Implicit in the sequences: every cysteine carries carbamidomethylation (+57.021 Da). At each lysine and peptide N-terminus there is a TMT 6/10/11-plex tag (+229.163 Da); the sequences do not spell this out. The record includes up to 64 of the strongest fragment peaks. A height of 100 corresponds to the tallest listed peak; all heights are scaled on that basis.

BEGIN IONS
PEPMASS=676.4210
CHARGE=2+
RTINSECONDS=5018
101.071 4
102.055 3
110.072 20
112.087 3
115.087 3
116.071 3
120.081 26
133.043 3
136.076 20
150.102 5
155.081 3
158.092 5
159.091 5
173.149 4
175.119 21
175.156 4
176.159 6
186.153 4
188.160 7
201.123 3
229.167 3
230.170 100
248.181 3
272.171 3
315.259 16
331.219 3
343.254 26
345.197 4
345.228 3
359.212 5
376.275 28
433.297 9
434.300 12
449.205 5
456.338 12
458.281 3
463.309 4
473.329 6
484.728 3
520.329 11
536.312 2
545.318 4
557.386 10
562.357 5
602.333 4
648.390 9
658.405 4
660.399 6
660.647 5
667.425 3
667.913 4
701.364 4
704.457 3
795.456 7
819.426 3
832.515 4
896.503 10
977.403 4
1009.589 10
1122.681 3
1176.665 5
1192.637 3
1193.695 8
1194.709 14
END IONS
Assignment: ILTFQGSK - 0.99
Theoretical neutral mass: 1350.8277 Da; Intensity explained: 52%; Backbone bonds with an ion: 7 of 7; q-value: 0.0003; Source protein: Neuronal cell adhesion molecule (NRCAM, A0A8C0PIQ8); Residues: 903-910; Measured neutral mass: 1350.827 Da
Ions assigned: 230.170 (intact tag), 376.275 (y1+), 120.081 (imm. F), 343.254 (b1+), 315.259 (a1+), 456.338 (b2+), 520.329 (y3+), 896.503 (y6+), 557.386 (b3+), 1009.589 (y7+), 648.390 (y4+), 795.456 (y5+), 101.071 (imm. Q), 463.309 (y2+), 832.515 (b5+), 667.913 (p-NH3++), 704.457 (b4+)

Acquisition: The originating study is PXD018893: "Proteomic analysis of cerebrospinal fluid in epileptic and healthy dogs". The biological source of the sample is Canis lupus familiaris. Recorded for this sample: material: cerebrospinal fluid. The digestion used trypsin. Mass spectrometer used: Q Exactive Plus.